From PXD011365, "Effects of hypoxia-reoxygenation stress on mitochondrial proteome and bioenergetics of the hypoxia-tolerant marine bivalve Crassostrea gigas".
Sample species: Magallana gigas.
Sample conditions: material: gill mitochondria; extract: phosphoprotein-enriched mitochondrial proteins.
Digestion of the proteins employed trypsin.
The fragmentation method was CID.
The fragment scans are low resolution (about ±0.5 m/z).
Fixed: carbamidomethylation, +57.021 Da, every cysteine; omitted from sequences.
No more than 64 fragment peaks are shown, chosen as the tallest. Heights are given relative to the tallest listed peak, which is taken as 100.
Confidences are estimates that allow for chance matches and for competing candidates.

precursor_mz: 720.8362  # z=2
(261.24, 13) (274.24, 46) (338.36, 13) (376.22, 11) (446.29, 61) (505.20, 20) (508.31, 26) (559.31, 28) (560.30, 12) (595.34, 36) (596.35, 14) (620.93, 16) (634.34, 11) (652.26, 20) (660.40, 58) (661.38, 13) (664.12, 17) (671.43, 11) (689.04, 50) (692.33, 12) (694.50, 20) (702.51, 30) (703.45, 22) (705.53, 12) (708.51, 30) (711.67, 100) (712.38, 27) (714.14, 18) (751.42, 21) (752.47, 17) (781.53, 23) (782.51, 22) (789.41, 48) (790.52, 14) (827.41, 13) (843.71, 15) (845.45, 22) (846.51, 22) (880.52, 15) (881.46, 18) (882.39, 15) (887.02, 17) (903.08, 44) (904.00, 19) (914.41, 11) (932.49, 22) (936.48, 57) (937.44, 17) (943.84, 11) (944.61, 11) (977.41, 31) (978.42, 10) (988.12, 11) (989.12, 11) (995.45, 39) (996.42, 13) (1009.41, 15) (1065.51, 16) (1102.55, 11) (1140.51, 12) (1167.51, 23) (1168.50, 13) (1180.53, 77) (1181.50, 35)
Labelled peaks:
  711.67 parent-H2O++
  1180.53 y(10)
  446.29 y(4)
  660.40 y(6)
  936.48 y(8)
  789.41 y(7)
  274.24 y(2)
  995.45 b(8)
  1181.50 y(10) 13C
  977.41 b(8)-H2O
  559.31 y(5)
  1167.51 b(10)
  505.20 b(4)
  652.26 b(5)
  937.44 y(8) 13C
  1065.51 y(9)
  790.52 y(7) 13C
  1168.50 b(10) 13C
  996.42 b(8) 13C
  261.24 b(2)
  661.38 y(6) 13C
  560.30 y(5) 13C
  634.34 b(5)-H2O
  376.22 b(3)
  978.42 b(8)-H2O 13C
Proposed sequence: LM(ox)DEFETIGDVR [99%]
PTMs: oxidation on M2
Formula: C61H97N15O23S
Cleavages seen: 8 of 11
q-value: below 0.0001
Measured neutral mass: 1439.658 Da